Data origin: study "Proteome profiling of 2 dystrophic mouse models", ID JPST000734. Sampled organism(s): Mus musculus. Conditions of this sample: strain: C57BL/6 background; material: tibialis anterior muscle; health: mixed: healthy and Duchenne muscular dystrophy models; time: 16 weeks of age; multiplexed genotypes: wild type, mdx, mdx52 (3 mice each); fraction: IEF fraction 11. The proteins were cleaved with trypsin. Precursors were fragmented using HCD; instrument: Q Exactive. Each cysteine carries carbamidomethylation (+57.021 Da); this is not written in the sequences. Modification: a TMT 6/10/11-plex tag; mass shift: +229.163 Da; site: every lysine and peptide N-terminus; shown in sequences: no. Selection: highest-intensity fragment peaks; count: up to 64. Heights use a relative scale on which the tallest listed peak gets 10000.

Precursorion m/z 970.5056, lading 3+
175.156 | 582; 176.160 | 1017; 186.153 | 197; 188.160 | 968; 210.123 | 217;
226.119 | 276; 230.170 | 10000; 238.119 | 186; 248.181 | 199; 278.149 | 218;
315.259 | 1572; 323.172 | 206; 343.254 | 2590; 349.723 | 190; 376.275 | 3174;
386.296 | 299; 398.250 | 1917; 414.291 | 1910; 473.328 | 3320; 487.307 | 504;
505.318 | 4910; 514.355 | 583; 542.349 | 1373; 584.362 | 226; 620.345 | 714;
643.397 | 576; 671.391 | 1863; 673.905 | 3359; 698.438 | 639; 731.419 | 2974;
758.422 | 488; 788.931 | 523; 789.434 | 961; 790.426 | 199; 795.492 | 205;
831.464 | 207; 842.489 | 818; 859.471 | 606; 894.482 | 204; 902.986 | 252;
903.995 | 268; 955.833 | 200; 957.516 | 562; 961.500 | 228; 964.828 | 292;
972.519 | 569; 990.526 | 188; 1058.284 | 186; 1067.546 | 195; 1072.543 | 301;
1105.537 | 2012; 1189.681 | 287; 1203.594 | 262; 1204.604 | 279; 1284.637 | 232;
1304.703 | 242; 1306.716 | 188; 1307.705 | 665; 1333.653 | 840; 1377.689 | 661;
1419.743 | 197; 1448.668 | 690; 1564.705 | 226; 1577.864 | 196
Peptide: LAQESTMDVEN(+0.98)DKQQLDEK
Assignment confidence: 98%
Monoisotopic mass: 2908.4944 Da
Error: +0.2 ppm
Explained intensity: 71%
Bonds covered: 14 of 18
Source protein: Myosin-1 (Myh1, Q5SX40)
Protein positions: 1068-1086
Taxon: Mus musculus
Measured neutral mass: 2908.495 Da
Matched peaks: 230.17 -> whole tag; 505.32 -> y2; 673.91 -> y7++; 376.28 -> y1; 731.42 -> y8++; 343.25 -> b1; 1105.54 -> b8; 414.29 -> b2; 671.39 -> b4; 315.26 -> a1; 542.35 -> b3; 789.43 -> y9++ M+1; 1333.65 -> b10; 620.35 -> y3; 1448.67 -> b11; 859.47 -> b6; 514.36 -> a3; 643.40 -> a4; 788.93 -> y9++; 487.31 -> y2-H2O; 758.42 -> b5; 386.30 -> a2; 964.83 -> parent-NH3+++; 1204.60 -> b9; 902.99 -> y11++; 894.48 -> y11-NH3++; 1067.55 -> y14-H2O++